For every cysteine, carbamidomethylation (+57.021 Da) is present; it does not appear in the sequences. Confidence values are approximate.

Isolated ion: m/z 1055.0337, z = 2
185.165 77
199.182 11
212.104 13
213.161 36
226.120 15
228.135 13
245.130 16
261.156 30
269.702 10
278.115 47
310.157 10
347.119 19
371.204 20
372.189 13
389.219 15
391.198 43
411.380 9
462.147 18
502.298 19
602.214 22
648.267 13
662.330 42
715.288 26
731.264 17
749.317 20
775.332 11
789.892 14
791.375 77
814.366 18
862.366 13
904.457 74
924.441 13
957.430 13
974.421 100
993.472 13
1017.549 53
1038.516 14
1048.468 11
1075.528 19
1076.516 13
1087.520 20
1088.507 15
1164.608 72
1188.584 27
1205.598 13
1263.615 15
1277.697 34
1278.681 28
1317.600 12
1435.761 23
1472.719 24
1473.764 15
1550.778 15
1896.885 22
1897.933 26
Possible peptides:
1. IVSGSDDGTLFLIECLQNK (99%)
Modified residues: only the fixed ones
Calculated mass: 2108.0460 Da
Error: +3.3 ppm
Cleavages seen: 12 of 18
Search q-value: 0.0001
Observed mass: 2108.053 Da
Stretches of unproven order: I1-V2, S3-D6, G8-T9, N18-K19
Identified fragments:
185.165 a2
213.161 b2
261.156 y2
347.119 SGSD internal
371.204 y3-H2O
372.189 y3-NH3
389.219 y3
502.298 y4
662.330 y5
791.375 y6
814.366 b9-H2O
904.457 y7
1017.549 y8
1164.608 y9
1205.598 b12
1277.697 y10
1435.761 y12
1550.778 y13
1896.885 y17

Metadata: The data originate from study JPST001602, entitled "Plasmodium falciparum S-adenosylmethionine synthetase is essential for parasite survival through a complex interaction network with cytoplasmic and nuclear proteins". Sample details: organism: Plasmodium falciparum; strain: NF54; extract: streptavidin pull-down of biotinylated proteins; method: nanoLC-MS/MS Orbitrap Exploris 480 DDA positive mode. Proteolytic enzyme: trypsin. Precursor fragmentation: HCD.